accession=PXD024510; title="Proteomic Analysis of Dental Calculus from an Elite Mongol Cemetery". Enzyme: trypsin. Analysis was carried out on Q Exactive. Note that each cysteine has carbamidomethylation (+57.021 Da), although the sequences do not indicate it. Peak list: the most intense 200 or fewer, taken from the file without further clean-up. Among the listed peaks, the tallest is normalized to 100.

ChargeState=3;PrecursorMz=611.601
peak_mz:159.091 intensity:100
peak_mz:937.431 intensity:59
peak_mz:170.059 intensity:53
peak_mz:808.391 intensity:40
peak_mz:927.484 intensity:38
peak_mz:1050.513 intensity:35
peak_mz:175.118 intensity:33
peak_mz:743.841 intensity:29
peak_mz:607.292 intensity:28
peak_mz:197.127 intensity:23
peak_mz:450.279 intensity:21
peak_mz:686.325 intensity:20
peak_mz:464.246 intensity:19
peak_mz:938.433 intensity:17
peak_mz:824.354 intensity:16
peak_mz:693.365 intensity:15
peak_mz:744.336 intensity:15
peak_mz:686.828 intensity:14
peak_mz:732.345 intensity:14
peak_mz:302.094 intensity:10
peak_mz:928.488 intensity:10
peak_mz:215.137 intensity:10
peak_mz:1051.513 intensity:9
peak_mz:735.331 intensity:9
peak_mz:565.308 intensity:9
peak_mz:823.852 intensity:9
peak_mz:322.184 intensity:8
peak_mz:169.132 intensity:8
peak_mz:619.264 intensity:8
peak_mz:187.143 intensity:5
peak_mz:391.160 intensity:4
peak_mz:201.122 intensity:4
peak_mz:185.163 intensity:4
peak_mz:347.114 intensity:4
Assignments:
y1+ +R	175.12
y2+ +F	322.18
y3+ +K	450.28
y4+ +D	565.31
y5+ +Q	693.37
y6+ +D	808.39
y7+ +E	937.43
y8+ +L	1050.51
y9++ +Y	607.29
y11++ +GT	686.33
y12++ +D	743.84
y13++ +C	823.85
b2+ +WC	347.11
y12-NH3++	735.33
immonium W	159.09
y11++ M+1	686.83
y12++ M+1	744.34
y13++ M+1	824.35
y7+ M+1	938.43
y8+ M+1	1051.51
Top candidate: WCDGTYLEDQDKFR (99%)
Mods: only the fixed ones
Theoretical neutral mass: 1831.7835 Da
Intensity explained: 70%
Precursor neutral mass: 1831.781 Da
Order not fixed by the main ion series: G4-T5